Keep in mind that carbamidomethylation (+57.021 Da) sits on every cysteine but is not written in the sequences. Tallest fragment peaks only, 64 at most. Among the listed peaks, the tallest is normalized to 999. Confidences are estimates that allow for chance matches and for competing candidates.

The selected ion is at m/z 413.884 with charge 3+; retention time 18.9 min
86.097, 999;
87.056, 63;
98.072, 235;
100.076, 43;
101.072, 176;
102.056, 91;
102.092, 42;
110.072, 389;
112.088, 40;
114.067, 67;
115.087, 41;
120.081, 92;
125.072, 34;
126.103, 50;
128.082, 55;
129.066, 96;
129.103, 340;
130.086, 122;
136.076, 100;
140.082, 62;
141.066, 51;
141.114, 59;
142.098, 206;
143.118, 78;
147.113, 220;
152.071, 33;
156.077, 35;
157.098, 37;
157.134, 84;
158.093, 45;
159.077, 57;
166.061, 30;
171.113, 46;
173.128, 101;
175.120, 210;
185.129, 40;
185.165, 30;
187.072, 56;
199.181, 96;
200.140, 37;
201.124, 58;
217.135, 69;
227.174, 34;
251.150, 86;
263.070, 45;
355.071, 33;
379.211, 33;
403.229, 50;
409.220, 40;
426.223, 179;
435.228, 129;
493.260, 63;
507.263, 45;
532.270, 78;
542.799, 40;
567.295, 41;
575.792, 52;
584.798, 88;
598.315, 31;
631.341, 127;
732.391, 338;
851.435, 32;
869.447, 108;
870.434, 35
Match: AGEIHTVELDR
How sure: near certain, 99%
Alternatives: n/a
Elemental formula: C52H86N16O19
Share of listed intensity explained: 55%
Protein: 3-isopropylmalate dehydratase large subunit (leuC, B0MIT8)
Residues: 21-31
Measured neutral mass: 1238.630 Da
Fragment assignments: imm L/I 86.097 | a2 101.072 | imm E 102.056 | imm H 110.072 | imm R-NH3 112.088 | b2 129.066 | y1-NH3 158.093 | GE-CO internal 159.077 | TV-CO internal 173.128 | y1 175.120 | GE internal 187.072 | TV internal 201.124 | IH internal 251.150 | y3 403.229 | y7-H2O²⁺ 426.223 | y7²⁺ 435.228 | y4 532.270 | y10-H2O²⁺ 575.792 | y10²⁺ 584.798 | y5 631.341 | y6 732.391 | y7-H2O 851.435 | y7 869.447

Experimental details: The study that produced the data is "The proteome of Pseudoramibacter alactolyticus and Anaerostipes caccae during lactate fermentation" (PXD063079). Species in the dataset: Anaerostipes caccae and Pseudoramibacter alactolyticus. The sample: material: cells; time: mid-exponential phase. Digestion was done with trypsin. Fragmentation: HCD; instrument: Q Exactive.